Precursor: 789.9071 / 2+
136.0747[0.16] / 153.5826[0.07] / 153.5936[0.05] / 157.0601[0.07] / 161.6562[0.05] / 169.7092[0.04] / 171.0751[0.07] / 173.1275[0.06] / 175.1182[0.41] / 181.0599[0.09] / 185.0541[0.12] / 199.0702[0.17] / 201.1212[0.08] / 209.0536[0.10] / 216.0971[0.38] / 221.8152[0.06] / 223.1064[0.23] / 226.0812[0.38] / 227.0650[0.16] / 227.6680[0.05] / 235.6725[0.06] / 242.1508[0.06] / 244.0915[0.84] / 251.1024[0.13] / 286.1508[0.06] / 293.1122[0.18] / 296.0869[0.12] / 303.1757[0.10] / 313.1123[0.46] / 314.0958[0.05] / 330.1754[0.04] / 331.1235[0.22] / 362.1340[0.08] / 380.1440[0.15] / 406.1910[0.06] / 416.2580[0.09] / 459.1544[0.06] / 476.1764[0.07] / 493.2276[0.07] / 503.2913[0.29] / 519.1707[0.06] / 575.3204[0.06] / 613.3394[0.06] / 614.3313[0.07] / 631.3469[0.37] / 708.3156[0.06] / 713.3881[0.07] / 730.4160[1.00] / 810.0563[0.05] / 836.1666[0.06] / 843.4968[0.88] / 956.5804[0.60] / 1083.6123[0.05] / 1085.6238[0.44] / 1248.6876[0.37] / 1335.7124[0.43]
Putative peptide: NESYELIVQSLQR
Est. probability: 99%
Modifications: none; Chemical formula: C68H111N19O24; Precursor error: -3.3 ppm; Explained intensity: 84%; Bond coverage: 11 of 12; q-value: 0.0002; Source protein: FlgO domain-containing protein (NITMOv2_1088, A0A0K2G9I6); Residues: 198-210; Order taken from the database: N1-E2
Annotated peaks:
  136.0747 Imm-Y
  173.1275 internal SL-CO
  175.1182 y1
  201.1212 internal SL
  216.0971 a2
  223.1064 internal SY-CO
  226.0812 b2-H2O
  227.0650 b2-NH3
  244.0915 b2
  251.1024 internal SY
  286.1508 y2-NH3
  293.1122 internal YE
  303.1757 y2
  313.1123 b3-H2O
  314.0958 b3-NH3
  331.1235 b3
  362.1340 internal ESY-H2O
  380.1440 internal ESY
  416.2580 y3
  476.1764 b4-H2O
  493.2276 internal SYEL
  503.2913 y4
  613.3394 y5-H2O
  631.3469 y5
  713.3881 y6-NH3
  730.4160 y6
  843.4968 y7
  956.5804 y8
  1085.6238 y9
  1248.6876 y10
  1335.7124 y11

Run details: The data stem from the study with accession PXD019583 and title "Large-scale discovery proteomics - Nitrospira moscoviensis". Source species: Nitrospira moscoviensis. The sample: run type: fraction series; strain: M-1; genome: NZ_CP011801.1; material: cells; medium: NOB mineral salts medium with nitrite; setting: membrane bioreactor, steady state; extract: soluble protein fraction, high pH reversed-phase fractionated; fraction: high pH fraction 5. Protease for the digest: trypsin. Acquisition was done on Q Exactive.